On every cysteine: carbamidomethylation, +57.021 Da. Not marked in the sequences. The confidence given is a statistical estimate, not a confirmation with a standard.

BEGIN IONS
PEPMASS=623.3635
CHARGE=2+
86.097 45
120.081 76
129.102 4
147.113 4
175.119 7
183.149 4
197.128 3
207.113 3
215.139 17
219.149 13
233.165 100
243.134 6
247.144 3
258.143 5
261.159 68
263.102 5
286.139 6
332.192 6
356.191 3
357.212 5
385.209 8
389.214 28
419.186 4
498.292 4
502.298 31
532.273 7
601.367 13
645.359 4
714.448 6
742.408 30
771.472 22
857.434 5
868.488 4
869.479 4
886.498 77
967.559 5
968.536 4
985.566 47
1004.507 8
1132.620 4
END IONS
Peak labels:
m/z 147.113: y1
m/z 332.192: y3
m/z 389.214: y4
m/z 502.298: y5
m/z 601.367: y6
m/z 714.448: y7
m/z 771.472: y8
m/z 886.498: y9
m/z 985.566: y10
m/z 261.159: b2
m/z 532.273: b5
m/z 645.359: b6
m/z 129.102: y1-H2O
m/z 258.143: y2-NH3
m/z 869.479: y9-NH3
m/z 968.536: y10-NH3
m/z 233.165: a2
m/z 219.149: FV-CO internal
m/z 247.144: FV internal
m/z 286.139: N(deam)GL internal
m/z 356.191: LGGQ internal
m/z 385.209: VN(deam)GL internal
m/z 419.186: FVN(deam)G internal
m/z 86.097: Imm-L/I
m/z 120.081: Imm-F
Peptide: LFVN(deam)GLVLGGQK (prob. 99%)
Modifications: deamidation on N4 | Molecular formula: C58H96N14O16 | Error: -0.3 ppm | Bond coverage: 9 of 11 | Observed mass: 1244.712 Da | Stretches of unproven order: L1-F2, G10-Q11

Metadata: Source organism: Xenopus tropicalis. Recorded for this sample: material: whole embryo lysate, soluble fraction; genotype: wild type; treatment: uninjected control; time: stage 10. Source instrument: LTQ Orbitrap Elite.